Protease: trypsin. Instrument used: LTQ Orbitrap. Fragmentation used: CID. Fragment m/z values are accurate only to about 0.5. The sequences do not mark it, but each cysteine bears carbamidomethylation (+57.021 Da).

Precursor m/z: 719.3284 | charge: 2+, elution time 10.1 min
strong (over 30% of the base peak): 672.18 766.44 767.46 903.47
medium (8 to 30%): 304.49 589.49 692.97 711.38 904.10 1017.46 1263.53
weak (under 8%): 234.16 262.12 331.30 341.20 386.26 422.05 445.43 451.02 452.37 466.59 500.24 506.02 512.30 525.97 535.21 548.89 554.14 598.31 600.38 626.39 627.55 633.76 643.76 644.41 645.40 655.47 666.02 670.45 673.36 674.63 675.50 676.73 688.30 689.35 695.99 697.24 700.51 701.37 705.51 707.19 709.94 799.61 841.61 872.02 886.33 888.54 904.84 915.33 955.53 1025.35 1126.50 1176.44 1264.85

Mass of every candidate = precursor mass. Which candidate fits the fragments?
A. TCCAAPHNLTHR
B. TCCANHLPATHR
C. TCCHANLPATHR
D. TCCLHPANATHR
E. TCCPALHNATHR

Answer: D, TCCLHPANATHR. b and y ions matched to peaks: 7 for A, 6 for B, 6 for C, 12 for D and 7 for E.

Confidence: 99%
Ions assigned: y7 766.44 | y8 903.47 | b5 672.18 | y7 13C 767.46 | b11 1263.53 | y5 598.31 | b4 535.21 | b3 422.05 | b5 13C 673.36 | b2 262.12 | a2 234.16 | b10 1126.50 | y8²⁺ 452.37 | b9 1025.35